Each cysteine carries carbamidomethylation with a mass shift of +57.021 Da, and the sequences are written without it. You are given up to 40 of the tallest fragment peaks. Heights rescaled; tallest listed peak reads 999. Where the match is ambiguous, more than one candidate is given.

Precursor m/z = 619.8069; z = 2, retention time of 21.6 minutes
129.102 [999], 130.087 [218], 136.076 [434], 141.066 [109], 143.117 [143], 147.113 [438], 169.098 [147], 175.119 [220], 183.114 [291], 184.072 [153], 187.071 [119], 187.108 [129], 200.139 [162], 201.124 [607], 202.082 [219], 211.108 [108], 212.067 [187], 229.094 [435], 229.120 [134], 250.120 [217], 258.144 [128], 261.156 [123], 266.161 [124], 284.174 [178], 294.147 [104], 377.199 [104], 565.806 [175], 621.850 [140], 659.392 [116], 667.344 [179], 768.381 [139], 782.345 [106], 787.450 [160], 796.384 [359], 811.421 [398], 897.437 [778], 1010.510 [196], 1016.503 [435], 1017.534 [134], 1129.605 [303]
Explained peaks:
175.119,y1
667.344,y5
796.384,y6
897.437,y7
1010.510,y8
229.094,b2
212.067,b2-NH3
136.076,imm(Y)
Candidates:
1) NNITEEVYTR (99%)
Molecular formula: C52H83N15O20 | Theoretical neutral mass: 1237.5939 Da | Cleavages seen: 5 of 9 | Order not shown by the fragments: E6-T9

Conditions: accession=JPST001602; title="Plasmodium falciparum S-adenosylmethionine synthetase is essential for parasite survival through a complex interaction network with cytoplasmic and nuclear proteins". Conditions of this sample: organism: Plasmodium falciparum; strain: NF54; extract: streptavidin pull-down of biotinylated proteins; method: nanoLC-MS/MS Orbitrap Exploris 480 DDA positive mode. The proteins were cleaved with trypsin. For these spectra the fragmentation method was HCD.